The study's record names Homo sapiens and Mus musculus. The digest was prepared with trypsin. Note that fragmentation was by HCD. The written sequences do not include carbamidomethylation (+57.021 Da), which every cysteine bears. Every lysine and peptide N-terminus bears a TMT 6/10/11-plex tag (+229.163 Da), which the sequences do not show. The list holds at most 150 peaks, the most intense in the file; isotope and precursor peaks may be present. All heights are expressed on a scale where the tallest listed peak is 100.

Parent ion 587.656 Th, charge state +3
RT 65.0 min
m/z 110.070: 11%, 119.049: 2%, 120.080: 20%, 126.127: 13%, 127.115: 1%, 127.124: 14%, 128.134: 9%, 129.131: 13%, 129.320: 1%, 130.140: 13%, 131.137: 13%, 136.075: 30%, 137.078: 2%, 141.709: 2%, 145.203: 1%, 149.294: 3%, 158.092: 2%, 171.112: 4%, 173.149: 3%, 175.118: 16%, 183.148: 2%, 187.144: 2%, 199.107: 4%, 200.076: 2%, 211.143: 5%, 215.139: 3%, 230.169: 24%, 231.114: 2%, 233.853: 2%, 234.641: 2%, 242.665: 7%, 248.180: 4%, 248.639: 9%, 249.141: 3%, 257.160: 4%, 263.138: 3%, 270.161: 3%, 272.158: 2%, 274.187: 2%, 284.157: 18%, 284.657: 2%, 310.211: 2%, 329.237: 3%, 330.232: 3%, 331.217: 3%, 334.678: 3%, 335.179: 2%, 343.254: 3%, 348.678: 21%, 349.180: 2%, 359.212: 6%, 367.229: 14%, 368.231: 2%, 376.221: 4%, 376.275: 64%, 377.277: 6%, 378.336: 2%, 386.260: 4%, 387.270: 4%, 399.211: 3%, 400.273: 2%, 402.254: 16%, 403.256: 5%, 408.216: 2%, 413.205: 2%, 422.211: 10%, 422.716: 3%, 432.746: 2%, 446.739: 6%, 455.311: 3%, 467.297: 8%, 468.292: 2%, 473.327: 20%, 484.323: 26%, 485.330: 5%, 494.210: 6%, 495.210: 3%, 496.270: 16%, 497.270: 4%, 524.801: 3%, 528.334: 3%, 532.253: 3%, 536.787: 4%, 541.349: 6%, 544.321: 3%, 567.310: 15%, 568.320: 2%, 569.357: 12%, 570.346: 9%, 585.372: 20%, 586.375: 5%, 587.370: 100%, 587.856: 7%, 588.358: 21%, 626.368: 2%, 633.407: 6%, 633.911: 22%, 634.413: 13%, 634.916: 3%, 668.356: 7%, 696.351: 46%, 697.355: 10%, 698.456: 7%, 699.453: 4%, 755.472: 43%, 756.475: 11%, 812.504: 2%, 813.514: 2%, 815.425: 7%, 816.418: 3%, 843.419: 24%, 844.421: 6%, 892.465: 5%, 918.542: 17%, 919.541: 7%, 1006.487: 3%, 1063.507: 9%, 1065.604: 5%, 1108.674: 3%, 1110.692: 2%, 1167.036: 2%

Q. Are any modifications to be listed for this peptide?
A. None.

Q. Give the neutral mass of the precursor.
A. Taking the proton mass 1.00728 off the m/z and then multiplying by 3 gives 1759.946 Da.

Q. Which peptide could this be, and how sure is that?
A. HEAEFYGITPLVR
Confidence: high, 99%
Lower-ranked matches: none close

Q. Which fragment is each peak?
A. 110.070: Imm-H; 120.080: Imm-F; 126.127: tag reporter; 127.124: tag reporter; 128.134: tag reporter; 129.131: tag reporter; 130.140: tag reporter; 131.137: tag reporter; 136.075: Imm-Y; 137.078: Imm-Y iso1; 158.092: y1-17; 171.112: GI internal; 175.118: y1; 183.148: PL-28 internal; 187.144: IT-28 internal; 199.107: TP internal; 211.143: PL internal; 215.139: IT internal; 230.169: whole tag; 242.665: y4^2; 248.639: b2^2; 249.141: b2^2 iso1; 257.160: y2-17; 272.158: GIT internal; 274.187: y2; 284.157: b3^2; 284.657: b3^2 iso1; 310.211: PLV internal; 348.678: b4^2; 349.180: b4^2 iso1; 367.229: b1; 368.231: b1 iso1; 387.270: y3; 413.205: b5-18^2; 422.211: b5^2; 422.716: b5^2 iso1; 467.297: y4-17; 484.323: y4; 485.330: y4 iso1; 496.270: b2; 497.270: b2 iso1; 524.801: y9-17^2; 532.253: b7^2; 567.310: b3; 585.372: y5; 586.375: y5 iso1; 668.356: a4; 696.351: b4; 697.355: b4 iso1; 698.456: y6; 699.453: y6 iso1; 755.472: y7; 756.475: y7 iso1; 815.425: a5; 843.419: b5; 844.421: b5 iso1; 918.542: y8; 919.541: y8 iso1; 1006.487: b6; 1063.507: b7; 1065.604: y9

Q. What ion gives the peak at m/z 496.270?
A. The peak at m/z 496.270 is the ion b2, which here means the first 2 residues (HE), charge 1+.